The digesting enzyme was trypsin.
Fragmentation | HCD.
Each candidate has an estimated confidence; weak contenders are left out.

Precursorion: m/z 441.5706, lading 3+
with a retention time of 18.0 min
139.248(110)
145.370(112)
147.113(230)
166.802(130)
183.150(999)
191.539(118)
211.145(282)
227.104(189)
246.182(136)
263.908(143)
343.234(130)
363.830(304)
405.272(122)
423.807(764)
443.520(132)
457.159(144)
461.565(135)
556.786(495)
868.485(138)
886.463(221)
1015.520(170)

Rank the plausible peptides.
PIPEDDKNAPVK (almost certain)

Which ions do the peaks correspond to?
183.150 a2, 556.786 y10++, 211.145 b2, 147.113 y1, 886.463 y8, 227.104 PE internal, 1015.520 y9, 457.159 PEDD internal, 246.182 y2, 343.234 y3

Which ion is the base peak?
For m/z 183.150, the assignment is a2: the first 2 residues (PI), charge 1+, minus CO.

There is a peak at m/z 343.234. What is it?
The identity of the m/z 343.234 peak is y3: the last 3 residues (PVK), charge 1+.

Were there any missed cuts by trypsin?
The enzyme failed to cut after K7, giving a count of 1.

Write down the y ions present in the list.
y1, y2, y3, y8, y9 and y10.